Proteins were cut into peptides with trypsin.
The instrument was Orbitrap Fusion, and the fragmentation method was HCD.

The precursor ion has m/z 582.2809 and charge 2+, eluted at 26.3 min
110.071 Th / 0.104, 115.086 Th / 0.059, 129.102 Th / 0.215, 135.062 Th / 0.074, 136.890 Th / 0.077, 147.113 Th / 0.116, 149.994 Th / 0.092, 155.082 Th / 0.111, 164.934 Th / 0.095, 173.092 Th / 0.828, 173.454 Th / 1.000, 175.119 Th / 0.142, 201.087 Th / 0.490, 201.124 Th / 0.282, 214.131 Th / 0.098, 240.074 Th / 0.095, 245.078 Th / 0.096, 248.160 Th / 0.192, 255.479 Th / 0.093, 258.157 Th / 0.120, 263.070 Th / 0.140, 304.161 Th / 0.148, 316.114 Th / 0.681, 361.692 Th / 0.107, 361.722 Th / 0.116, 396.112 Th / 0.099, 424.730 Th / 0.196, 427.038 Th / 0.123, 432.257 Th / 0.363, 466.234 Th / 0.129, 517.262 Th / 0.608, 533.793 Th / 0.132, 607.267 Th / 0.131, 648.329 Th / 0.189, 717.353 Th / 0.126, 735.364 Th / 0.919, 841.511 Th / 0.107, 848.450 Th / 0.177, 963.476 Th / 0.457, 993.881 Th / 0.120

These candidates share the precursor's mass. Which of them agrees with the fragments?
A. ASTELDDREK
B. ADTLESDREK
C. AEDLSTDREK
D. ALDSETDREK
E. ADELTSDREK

Answer: C

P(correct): 99%
Fragment assignments:
y1: 147.11
y3: 432.26
y5: 648.33
y6: 735.36
y7: 848.45
y7^2+: 424.73
y8: 963.48
b2: 201.09
b3: 316.11
y1-18: 129.10
y6-18: 717.35
a2: 173.09
int(LS): 201.12
int(ED): 245.08